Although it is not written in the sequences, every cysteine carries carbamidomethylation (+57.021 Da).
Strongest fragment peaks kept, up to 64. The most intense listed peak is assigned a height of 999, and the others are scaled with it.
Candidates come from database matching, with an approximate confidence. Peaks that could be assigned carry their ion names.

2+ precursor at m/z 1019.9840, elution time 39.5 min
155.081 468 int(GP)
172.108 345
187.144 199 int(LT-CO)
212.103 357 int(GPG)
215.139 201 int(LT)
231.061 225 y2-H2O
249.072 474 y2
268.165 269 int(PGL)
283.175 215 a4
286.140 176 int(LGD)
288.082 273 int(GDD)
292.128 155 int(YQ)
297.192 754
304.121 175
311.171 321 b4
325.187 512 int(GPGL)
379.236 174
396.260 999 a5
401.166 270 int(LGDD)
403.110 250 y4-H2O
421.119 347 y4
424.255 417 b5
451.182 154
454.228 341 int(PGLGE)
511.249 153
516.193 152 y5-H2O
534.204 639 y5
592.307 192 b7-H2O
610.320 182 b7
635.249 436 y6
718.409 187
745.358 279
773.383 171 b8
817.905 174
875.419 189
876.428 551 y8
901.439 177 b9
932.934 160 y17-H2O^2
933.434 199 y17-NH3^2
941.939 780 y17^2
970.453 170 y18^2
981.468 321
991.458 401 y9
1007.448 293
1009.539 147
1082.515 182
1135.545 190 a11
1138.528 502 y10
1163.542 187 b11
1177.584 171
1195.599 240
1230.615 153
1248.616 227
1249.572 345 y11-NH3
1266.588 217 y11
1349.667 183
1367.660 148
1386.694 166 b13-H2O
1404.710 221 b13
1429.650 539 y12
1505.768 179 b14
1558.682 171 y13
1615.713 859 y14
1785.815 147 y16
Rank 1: VGPGLGEYQFDKLTLGDDD, 99%
Modifications: none | Molecular formula: C90H135N21O33 | Monoisotopic mass: 2037.9531 Da | Matched intensity: 76% | Bond coverage: 15 of 18 | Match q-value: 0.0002 | Residues the ladder does not order: K12-L13, G16-D17

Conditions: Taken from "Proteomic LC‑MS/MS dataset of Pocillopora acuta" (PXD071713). Origin (species): Pocillopora acuta. Experimental condition: material: whole larvae (pool of 10); time: planula larva. The peptides come from proteins digested with trypsin. The peptide ions were fragmented by HCD; the mass spectrometer was Q Exactive HF.